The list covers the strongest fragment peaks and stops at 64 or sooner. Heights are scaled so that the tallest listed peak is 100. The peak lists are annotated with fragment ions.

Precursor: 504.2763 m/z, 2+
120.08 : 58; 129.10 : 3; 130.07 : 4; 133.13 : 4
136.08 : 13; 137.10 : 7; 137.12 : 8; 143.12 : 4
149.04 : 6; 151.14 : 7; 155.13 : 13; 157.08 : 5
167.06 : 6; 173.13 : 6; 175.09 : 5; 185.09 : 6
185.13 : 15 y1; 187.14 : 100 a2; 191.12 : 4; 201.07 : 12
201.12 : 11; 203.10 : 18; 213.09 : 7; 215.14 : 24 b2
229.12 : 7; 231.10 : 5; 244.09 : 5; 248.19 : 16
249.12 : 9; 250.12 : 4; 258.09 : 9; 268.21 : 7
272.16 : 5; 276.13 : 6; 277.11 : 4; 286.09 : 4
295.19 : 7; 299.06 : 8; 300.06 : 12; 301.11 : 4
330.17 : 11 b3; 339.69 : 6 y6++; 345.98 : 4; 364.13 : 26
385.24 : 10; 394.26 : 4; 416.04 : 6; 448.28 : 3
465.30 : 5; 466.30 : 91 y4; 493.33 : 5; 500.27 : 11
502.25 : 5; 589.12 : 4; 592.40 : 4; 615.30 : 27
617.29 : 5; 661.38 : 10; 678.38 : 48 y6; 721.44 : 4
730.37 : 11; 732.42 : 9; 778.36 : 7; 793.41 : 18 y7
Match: TLDPDPAIR[Label:13C(6)15N(4)] (confidence 0.95)
PTMs: a heavy SILAC label on R9 | Chemical formula: C37[13C]6H72N8[15N]4O15 | Matched intensity: 39% | Bond coverage: 4 of 8 | Protein match: Exportin-2 (CSE1L, P55060) | Neutral mass: 1006.538 Da | Stretches of unproven order: T1-L2, P4-D5, P6-I8

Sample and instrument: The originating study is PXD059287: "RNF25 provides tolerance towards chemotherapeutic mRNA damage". Derived from Homo sapiens. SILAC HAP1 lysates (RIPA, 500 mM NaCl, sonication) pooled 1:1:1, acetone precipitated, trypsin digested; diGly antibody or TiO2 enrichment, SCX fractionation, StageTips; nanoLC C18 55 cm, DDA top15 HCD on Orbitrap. Conditions of this sample: strain: HAP1; material: cells; dose: 5 µM; time: 4 hours; extract: diGly (ubiquitin remnant) peptide enrichment. Proteins were subjected to digestion with trypsin. Fragmentation was carried out by HCD, with Q Exactive Plus as the instrument.